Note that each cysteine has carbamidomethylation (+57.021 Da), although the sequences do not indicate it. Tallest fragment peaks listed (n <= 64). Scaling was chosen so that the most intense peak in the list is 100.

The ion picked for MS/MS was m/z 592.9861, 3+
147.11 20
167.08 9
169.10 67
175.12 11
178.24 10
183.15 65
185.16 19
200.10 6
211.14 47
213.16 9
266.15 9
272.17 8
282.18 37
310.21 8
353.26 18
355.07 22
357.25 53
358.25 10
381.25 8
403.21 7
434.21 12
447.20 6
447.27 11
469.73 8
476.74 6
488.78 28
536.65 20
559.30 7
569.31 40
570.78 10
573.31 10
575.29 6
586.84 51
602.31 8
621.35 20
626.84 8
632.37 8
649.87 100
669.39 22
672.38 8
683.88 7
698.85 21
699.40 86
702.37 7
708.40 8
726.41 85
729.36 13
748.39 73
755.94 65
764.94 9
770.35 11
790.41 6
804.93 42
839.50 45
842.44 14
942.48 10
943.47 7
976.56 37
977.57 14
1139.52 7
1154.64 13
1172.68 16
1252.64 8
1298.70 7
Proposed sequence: APLVGS[Phospho]PVHLGPSQPLK, 99%
Mods: phosphorylation on S6; Calculated mass: 1775.9335 Da; Matched intensity: 77%; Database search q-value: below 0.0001; Protein: Nestin (Nes, Q6P5H2); Order not fixed by the main ion series: G5-S6, P7-V8, P12-Q14, P15-L16
What each peak is: y1 (147.11), b2 (169.10), internal-PL-CO (183.15), internal-LV-CO (185.16), internal-PL (211.14), internal-LV (213.16), b3 (282.18), internal-PLV (310.21), a4 (353.26), y3 (357.25), b4 (381.25), internal-PVHL (447.27), b9^2 (469.73), y9^2 (488.78), y16^3 (569.31), y11^2 (586.84), y12-H3PO4^2 (621.35), y13-H3PO4^2 (649.87), y6 (669.39), y13^2 (698.85), y14-H3PO4^2 (699.40), y7-H2O (708.40), y7 (726.41), y14^2 (748.39), y15-H3PO4^2 (755.94), y15^2 (804.93), y8 (839.50), y9 (976.56), y11 (1172.68)

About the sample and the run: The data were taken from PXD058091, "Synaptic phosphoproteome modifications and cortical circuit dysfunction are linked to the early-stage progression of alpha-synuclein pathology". The origin of the sample is Mus musculus. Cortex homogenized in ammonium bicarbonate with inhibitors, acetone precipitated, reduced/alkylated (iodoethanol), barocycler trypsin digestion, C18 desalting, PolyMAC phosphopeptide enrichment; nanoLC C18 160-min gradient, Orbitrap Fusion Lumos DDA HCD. The digesting enzyme was trypsin. Setup: Orbitrap Fusion Lumos, HCD.